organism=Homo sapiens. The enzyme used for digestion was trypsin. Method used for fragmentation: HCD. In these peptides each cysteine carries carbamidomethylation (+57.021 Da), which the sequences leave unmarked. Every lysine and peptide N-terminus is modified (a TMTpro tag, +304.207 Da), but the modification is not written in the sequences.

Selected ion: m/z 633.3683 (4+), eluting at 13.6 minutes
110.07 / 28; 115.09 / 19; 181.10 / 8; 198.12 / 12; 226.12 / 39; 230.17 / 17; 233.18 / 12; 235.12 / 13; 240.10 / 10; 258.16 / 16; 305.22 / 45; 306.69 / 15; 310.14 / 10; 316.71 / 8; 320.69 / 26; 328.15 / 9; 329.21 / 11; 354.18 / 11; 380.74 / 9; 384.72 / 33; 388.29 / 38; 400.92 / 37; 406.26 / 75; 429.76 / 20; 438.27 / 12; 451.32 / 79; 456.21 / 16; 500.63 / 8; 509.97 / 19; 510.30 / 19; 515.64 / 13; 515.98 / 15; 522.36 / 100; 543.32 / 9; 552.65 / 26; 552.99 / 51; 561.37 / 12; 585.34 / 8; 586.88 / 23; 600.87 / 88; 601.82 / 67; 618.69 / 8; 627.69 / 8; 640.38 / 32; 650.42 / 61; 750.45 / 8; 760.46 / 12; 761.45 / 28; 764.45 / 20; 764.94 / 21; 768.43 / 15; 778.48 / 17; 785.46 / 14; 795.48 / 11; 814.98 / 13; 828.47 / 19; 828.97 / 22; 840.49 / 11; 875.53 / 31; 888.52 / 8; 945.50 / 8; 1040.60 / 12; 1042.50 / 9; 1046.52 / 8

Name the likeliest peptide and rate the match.
TPHQKPTEQPQQAK, almost certain, 99%

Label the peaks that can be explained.
110.07 -> imm(H), 198.12 -> internal QP-CO, 226.12 -> internal QP, 235.12 -> internal PH, 305.22 -> whole tag, 310.14 -> internal PTE-H2O, 320.69 -> b3++, 328.15 -> internal PTE, 354.18 -> internal QPQ, 384.72 -> b4++, 400.92 -> b5+++, 406.26 -> b1, 429.76 -> y5-NH3++, 438.27 -> y5++, 451.32 -> y1, 456.21 -> internal PTEQ, 509.97 -> b8+++, 510.30 -> b8+++ isotope, 522.36 -> y2, 552.65 -> b9+++, 552.99 -> b9+++ isotope, 561.37 -> internal QK, 600.87 -> b5++, 627.69 -> b11+++, 640.38 -> b3, 650.42 -> y3, 760.46 -> internal KPTE, 761.45 -> y4-NH3, 764.45 -> b8++, 764.94 -> b8++ isotope, 768.43 -> b4, 778.48 -> y4, 795.48 -> internal PHQK, 828.47 -> b9++, 828.97 -> b9++ isotope, 875.53 -> y5

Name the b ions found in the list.
b1, b3, b4, b5, b8, b9 and b11.

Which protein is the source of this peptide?
NFX1-type zinc finger-containing protein 1 (ZNFX1, Q9P2E3), residues 129 to 142.

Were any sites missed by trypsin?
None present.